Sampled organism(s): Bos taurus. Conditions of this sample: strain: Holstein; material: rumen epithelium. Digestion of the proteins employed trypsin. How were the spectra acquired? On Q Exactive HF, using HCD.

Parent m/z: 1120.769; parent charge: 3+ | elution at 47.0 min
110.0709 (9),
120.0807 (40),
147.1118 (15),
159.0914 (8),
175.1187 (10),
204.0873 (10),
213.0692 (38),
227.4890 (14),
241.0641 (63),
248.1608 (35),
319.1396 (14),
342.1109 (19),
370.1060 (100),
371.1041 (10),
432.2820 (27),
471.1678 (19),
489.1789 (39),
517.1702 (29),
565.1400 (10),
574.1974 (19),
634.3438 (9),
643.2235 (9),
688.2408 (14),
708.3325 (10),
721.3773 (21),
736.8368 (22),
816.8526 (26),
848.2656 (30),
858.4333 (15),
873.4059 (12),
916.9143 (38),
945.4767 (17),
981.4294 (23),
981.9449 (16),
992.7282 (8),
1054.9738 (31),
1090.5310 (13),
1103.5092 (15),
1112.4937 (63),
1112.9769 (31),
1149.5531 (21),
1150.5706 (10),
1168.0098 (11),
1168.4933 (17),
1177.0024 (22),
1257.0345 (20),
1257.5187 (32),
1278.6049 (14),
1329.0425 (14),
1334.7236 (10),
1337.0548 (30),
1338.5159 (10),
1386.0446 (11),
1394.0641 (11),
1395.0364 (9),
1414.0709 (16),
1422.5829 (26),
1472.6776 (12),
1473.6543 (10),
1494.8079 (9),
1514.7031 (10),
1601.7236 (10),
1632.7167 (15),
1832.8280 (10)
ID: C[Pyro-carbamidomethyl]PEFGNC[Carbamidomethyl]C[Carbamidomethyl]EDFESLC[Carbamidomethyl]GHEGFSHSSDAITK
How sure: favoured, 75%
Measured neutral mass: 3359.285 Da
Annotated peaks: 110.0709 -> immonium H, 120.0807 -> immonium F, 147.1118 -> y1, 213.0692 -> a2, 241.0641 -> b2, 248.1608 -> y2, 319.1396 -> int. FGN, 342.1109 -> a3, 370.1060 -> b3, 432.2820 -> y4, 489.1789 -> a4, 517.1702 -> b4, 565.1400 -> int. C[Carbamidomethyl]C[Carbamidomethyl]ED, 574.1974 -> b5, 634.3438 -> y6, 688.2408 -> b6, 708.3325 -> y13++, 721.3773 -> y7, 736.8368 -> y14++, 816.8526 -> y15++, 848.2656 -> b7, 858.4333 -> y8, 873.4059 -> y16++, 916.9143 -> y17++, 945.4767 -> y9, 981.4294 -> y18++, 1054.9738 -> y19++, 1112.4937 -> y20++, 1149.5531 -> y11, 1168.0098 -> y21-H2O++, 1168.4933 -> y21-NH3++, 1177.0024 -> y21++, 1257.0345 -> y22++, 1278.6049 -> y12, 1337.0548 -> y23++, 1394.0641 -> y24++, 1414.0709 -> y25-NH3++, 1422.5829 -> y25++, 1472.6776 -> y14, 1632.7167 -> y15, 1832.8280 -> y17